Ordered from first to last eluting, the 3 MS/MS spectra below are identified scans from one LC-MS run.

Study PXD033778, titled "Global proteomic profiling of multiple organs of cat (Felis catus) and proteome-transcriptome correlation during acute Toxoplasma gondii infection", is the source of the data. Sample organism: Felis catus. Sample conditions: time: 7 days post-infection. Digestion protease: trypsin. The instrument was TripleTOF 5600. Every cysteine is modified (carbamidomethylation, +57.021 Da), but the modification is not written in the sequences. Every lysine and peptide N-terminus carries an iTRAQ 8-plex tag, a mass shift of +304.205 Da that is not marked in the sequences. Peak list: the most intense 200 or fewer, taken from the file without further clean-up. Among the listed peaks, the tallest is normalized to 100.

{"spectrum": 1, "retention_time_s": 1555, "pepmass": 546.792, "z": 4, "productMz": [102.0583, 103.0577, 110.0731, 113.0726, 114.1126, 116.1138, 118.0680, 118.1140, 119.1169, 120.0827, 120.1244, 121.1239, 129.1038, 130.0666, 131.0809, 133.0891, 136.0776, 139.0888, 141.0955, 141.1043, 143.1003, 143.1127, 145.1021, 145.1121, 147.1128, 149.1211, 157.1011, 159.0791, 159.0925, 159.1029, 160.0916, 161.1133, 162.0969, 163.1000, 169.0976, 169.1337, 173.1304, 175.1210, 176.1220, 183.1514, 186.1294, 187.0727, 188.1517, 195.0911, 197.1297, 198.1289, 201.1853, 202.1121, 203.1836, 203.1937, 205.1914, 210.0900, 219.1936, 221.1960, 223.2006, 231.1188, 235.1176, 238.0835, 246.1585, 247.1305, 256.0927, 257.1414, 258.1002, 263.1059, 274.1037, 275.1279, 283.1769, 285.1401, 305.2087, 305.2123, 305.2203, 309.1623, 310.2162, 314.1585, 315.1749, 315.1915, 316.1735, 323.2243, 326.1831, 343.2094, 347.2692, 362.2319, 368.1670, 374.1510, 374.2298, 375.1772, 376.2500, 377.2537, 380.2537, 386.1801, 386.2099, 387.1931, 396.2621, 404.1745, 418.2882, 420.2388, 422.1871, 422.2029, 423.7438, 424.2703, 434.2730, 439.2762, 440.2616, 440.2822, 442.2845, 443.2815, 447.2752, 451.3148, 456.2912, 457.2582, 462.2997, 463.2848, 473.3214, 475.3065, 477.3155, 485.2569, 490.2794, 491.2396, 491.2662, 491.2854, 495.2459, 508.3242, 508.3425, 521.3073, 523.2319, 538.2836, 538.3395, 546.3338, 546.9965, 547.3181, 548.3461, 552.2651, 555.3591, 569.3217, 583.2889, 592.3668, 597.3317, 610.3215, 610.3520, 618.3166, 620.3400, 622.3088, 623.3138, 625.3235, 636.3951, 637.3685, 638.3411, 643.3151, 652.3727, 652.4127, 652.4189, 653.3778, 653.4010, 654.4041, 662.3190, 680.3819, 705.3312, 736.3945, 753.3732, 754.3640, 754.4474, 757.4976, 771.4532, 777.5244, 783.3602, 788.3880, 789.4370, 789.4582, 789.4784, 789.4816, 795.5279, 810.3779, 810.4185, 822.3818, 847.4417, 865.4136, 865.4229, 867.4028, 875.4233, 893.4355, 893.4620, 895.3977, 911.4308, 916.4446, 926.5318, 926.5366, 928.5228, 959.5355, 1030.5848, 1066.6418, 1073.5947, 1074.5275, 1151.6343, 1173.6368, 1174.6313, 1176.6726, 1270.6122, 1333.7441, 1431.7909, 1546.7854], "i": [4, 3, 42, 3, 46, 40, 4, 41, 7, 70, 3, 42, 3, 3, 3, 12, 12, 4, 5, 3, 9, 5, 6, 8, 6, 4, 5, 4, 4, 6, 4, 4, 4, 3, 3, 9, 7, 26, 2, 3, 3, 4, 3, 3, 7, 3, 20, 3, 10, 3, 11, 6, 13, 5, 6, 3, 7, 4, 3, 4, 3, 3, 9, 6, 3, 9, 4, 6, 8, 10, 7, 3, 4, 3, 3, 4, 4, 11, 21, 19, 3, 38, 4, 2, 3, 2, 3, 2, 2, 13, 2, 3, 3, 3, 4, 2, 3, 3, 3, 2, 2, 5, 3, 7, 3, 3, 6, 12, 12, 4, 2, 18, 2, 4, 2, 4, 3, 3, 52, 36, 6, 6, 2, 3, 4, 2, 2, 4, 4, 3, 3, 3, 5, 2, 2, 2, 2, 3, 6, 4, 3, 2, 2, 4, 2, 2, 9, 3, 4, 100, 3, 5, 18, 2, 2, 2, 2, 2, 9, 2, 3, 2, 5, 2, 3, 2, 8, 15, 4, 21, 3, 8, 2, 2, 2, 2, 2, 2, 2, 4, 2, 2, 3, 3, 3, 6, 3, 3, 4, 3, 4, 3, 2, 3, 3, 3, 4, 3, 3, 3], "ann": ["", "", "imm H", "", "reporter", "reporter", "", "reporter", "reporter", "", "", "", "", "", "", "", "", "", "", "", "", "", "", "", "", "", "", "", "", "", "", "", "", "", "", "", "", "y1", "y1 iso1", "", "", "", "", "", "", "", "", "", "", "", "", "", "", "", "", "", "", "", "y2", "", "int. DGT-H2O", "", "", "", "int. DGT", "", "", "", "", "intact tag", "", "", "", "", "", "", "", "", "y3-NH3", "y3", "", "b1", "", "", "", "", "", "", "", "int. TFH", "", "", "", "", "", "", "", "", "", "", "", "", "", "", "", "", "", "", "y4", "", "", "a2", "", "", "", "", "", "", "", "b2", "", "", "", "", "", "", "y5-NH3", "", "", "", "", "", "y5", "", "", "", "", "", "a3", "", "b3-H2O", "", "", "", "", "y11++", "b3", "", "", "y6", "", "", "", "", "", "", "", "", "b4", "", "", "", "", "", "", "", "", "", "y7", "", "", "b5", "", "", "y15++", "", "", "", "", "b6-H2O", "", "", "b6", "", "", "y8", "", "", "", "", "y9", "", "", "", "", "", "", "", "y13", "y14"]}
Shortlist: {"GEFDGTVTFHHPVLPAR": "99%"}
Molecular formula: C93[13C]7H150N27[15N]O27
Explained intensity: 39%
From protein: Regulator of MON1-CCZ1 (RMC1, A0ABI7WIE5)
Measured neutral mass: 2183.139 Da

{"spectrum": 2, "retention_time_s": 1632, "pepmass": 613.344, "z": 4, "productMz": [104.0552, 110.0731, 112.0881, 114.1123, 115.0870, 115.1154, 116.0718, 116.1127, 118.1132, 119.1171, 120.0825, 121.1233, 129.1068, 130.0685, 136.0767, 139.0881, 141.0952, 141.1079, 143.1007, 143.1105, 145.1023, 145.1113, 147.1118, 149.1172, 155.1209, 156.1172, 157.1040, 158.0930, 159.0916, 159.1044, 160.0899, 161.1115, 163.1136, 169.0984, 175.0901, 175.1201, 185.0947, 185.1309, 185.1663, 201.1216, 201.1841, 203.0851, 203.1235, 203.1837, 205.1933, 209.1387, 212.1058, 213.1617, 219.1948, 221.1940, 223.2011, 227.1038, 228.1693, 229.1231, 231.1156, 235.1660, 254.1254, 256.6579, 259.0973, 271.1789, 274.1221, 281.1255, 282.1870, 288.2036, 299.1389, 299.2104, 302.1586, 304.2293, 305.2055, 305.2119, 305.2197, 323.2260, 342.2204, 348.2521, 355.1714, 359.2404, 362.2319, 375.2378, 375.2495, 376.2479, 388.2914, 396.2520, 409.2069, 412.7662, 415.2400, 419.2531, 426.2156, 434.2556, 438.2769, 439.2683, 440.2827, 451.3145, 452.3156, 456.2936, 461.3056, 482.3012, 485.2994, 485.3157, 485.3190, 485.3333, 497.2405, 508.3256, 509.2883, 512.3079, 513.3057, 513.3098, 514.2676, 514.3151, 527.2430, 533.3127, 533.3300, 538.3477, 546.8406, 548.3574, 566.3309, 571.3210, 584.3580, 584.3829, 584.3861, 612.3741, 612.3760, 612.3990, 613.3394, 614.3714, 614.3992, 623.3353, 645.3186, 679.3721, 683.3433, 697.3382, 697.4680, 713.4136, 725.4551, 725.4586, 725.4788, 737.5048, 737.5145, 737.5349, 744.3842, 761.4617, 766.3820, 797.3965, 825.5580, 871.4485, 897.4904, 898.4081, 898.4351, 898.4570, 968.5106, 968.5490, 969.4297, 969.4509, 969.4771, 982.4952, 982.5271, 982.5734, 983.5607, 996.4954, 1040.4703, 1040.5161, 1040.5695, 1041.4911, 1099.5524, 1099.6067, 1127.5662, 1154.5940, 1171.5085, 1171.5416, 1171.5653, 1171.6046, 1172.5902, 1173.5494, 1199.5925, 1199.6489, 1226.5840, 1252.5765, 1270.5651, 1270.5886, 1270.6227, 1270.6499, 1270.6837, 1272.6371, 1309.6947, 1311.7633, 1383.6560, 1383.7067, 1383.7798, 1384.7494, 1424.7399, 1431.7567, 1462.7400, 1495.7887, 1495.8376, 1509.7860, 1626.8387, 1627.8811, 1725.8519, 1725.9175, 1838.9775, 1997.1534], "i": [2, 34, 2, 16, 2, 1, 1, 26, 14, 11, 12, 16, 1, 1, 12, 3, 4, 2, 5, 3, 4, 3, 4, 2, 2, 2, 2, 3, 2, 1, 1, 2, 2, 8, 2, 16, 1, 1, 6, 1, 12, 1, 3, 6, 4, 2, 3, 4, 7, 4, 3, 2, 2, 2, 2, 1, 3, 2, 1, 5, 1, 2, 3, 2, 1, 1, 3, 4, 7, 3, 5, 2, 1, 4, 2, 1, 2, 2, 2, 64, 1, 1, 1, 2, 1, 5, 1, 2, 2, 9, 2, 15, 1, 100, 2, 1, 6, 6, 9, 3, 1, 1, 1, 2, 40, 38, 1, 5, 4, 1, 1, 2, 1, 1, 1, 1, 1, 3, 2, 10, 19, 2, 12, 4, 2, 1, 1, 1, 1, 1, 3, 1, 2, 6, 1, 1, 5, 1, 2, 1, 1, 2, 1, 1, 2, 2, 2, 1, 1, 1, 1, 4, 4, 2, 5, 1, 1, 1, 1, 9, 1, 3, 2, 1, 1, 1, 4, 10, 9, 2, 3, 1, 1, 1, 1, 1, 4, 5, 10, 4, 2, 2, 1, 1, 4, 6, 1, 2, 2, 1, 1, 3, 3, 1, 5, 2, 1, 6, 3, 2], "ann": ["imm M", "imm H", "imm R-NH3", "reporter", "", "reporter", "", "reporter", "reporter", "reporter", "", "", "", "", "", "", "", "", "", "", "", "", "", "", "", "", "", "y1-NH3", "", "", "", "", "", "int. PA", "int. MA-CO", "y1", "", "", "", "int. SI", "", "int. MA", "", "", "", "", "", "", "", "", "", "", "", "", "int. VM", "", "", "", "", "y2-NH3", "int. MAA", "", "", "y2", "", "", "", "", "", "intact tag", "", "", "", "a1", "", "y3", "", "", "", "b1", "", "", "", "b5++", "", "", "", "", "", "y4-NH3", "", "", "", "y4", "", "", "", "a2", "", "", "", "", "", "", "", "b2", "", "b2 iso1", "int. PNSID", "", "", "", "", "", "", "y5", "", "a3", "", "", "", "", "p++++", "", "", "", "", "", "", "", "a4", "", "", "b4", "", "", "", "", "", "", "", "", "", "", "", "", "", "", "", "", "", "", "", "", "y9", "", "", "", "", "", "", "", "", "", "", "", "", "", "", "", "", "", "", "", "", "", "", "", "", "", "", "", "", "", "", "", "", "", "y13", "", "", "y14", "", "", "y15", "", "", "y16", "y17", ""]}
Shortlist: {"AHVIVMAATNRPNSIDPALR": "99%"}
Molecular formula: C99[13C]7H180N33[15N]O30S
Explained intensity: 47%
From protein: Transitional endoplasmic reticulum ATPase (VCP, A0ABI7XMA1)
Measured neutral mass: 2449.347 Da

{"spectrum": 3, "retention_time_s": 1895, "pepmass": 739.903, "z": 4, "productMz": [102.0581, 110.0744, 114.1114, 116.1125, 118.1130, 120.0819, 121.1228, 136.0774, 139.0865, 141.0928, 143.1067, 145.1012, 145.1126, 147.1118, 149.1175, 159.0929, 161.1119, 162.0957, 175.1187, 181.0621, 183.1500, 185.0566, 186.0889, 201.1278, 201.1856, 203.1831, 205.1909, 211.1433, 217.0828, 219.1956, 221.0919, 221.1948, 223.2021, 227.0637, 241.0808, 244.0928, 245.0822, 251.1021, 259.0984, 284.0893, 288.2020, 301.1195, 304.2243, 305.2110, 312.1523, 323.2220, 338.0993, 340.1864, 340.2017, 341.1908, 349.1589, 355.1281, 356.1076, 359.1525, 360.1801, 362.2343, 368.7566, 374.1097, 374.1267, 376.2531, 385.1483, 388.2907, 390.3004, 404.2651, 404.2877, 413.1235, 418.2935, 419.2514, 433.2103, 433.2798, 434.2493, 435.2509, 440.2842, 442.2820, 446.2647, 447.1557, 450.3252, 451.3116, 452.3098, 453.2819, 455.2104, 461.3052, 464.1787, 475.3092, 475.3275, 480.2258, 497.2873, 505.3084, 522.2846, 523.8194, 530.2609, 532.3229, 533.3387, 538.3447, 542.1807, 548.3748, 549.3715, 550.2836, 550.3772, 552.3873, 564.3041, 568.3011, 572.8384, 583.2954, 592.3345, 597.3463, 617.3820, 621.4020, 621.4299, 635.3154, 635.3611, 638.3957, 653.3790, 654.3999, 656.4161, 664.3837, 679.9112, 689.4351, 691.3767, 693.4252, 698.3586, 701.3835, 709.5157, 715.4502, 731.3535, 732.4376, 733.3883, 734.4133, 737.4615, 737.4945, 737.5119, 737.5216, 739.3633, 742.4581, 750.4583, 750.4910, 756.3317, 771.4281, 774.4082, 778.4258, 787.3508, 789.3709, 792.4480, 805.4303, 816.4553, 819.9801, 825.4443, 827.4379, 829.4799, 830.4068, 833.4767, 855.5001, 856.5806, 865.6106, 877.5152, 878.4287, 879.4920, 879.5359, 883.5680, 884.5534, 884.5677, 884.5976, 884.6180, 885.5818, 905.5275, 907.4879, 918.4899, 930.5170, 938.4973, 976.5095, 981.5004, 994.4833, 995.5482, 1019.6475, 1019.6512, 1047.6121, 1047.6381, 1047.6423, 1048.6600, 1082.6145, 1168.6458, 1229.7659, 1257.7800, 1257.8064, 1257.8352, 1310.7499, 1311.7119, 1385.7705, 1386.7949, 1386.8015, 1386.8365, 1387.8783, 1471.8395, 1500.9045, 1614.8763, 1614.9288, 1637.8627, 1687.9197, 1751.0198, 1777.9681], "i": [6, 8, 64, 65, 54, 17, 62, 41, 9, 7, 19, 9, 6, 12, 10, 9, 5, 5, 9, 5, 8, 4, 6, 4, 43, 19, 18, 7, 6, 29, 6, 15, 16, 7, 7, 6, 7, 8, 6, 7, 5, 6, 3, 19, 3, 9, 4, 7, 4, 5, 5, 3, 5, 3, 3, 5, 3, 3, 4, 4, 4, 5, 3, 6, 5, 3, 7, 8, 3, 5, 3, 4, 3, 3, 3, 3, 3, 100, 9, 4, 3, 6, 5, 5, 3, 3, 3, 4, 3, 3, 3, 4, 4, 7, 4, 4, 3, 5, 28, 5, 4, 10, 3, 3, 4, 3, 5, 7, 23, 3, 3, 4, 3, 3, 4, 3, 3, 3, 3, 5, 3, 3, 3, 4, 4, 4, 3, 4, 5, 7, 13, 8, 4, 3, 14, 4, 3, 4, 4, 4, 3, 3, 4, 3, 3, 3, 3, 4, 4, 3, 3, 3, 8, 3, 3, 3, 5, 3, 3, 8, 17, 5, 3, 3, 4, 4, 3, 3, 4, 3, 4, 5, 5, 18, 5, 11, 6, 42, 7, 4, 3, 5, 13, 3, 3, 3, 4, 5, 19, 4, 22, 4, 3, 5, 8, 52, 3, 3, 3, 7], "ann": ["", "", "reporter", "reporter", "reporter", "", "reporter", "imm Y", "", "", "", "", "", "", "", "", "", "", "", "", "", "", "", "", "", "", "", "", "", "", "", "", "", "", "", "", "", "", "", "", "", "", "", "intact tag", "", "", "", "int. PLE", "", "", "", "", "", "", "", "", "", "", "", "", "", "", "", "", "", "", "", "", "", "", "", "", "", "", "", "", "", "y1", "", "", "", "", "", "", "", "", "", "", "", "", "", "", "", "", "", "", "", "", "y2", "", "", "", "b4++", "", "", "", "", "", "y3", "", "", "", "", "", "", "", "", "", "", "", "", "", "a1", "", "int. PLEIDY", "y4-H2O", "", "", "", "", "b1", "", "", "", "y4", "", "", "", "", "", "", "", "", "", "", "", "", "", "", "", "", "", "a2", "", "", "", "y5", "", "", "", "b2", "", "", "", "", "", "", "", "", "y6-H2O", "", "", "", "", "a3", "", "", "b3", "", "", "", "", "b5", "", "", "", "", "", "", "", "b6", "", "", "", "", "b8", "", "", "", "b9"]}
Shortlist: {"KFYPLEIDYGQDEEAVK": "99%"}
Molecular formula: C115[13C]21H210N29[15N]3O40
Explained intensity: 41%
From protein: Poly [ADP-ribose] polymerase (PARP1, A0ABI7WKR3)
Measured neutral mass: 2955.583 Da